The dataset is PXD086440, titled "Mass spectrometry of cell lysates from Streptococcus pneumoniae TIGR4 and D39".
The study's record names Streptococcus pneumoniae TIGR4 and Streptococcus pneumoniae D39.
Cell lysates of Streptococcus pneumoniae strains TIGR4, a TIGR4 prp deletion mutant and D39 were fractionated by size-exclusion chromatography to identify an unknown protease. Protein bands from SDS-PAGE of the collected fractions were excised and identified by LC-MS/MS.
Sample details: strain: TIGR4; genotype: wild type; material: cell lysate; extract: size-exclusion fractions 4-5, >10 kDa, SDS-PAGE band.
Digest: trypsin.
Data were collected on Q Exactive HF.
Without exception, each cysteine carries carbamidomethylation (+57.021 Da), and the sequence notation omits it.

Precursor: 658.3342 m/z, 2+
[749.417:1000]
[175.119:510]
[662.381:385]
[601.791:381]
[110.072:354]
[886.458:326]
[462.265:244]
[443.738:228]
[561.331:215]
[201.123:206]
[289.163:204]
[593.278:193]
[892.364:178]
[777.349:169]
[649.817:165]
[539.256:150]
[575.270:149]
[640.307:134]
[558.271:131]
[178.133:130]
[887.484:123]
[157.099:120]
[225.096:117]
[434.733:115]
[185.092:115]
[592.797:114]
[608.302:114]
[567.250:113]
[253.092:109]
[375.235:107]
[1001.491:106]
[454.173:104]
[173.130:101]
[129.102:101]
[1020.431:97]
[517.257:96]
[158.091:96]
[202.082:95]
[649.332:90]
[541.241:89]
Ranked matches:
  ISNDHSTVSTVR, firm, 99%
Modified residues: none
Precursor mass error: +0.8 ppm
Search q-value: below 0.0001
Organism: Streptococcus pneumoniae
Stretches of unproven order: T10-V11
Matched peaks: y7 (749.417) | y1 (175.119) | y6 (662.381) | y11++ (601.791) | H immonium (110.072) | y8 (886.458) | y4 (462.265) | y8++ (443.738) | y5 (561.331) | b2 (201.123) | y11-NH3++ (593.278) | precursor-NH3++ (649.817) | a5 (539.256) | y10++ (558.271) | internal HS (225.096) | y8-H2O++ (434.733) | y11-H2O++ (592.797) | b5 (567.250) | internal DH (253.092) | y3 (375.235) | y9 (1001.491) | a2 (173.130) | y1-NH3 (158.091) | internal SN (202.082) | precursor-H2O++ (649.332)